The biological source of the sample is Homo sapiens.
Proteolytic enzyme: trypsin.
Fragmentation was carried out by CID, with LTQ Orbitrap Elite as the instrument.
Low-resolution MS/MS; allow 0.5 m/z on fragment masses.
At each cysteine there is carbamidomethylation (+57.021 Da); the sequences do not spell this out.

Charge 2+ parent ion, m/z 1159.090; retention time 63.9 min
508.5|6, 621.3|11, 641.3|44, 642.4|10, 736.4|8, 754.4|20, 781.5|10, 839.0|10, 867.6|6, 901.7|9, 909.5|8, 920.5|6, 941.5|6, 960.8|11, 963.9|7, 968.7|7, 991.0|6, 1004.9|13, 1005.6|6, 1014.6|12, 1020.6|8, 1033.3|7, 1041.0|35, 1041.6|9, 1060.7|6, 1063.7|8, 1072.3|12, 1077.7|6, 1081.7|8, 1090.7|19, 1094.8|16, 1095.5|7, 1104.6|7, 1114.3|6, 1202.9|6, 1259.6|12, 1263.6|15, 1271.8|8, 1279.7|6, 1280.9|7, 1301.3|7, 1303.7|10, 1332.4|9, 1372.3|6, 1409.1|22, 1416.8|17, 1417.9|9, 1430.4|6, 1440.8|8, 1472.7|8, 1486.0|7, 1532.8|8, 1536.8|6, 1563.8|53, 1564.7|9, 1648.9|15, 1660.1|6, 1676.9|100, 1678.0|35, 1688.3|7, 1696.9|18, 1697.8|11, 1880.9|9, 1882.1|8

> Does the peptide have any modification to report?
Modifications to report: none.

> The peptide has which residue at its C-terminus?
Lysine, written K.

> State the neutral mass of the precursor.
2316.165 Da, i.e. (m/z − 1.00728) × 2.

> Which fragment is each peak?
641.3 y5
754.4 y6 +L
901.7 y7 +F
1014.6 y8 +L
1279.7 y10 +QH
1536.8 y12 +KE
1696.9 y13 +C
1880.9 y15 +AI
1005.6 y16(2+) +E
1041.0 y17(2+) +A
1090.7 y18(2+) +V
508.5 b5
621.3 b6 +I
781.5 b7 +C
909.5 b8 +K
1303.7 b11 +EQH
1416.8 b12 +L
1563.8 b13 +F
1676.9 b14 +L
839.0 b14(2+)
736.4 y6-18
1081.7 y18-18(2+)
1020.6 b9-18
1648.9 a14
642.4 y5 13C
1417.9 b12 13C
1564.7 b13 13C
1678.0 b14 13C
1697.8 y13 13C

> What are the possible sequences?
HVAEAICKEQHLFLPFSYK (0.99)

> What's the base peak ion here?
The peak at m/z 1676.9 is assigned to b14, which represents the first 14 residues (HVAEAICKEQHLFL), charge 1+.

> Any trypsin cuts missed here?
Cleavage did not occur after K8; the total is 1.

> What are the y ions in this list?
y5, y6, y7, y8, y10, y12, y13, y15, y16, y17 and y18.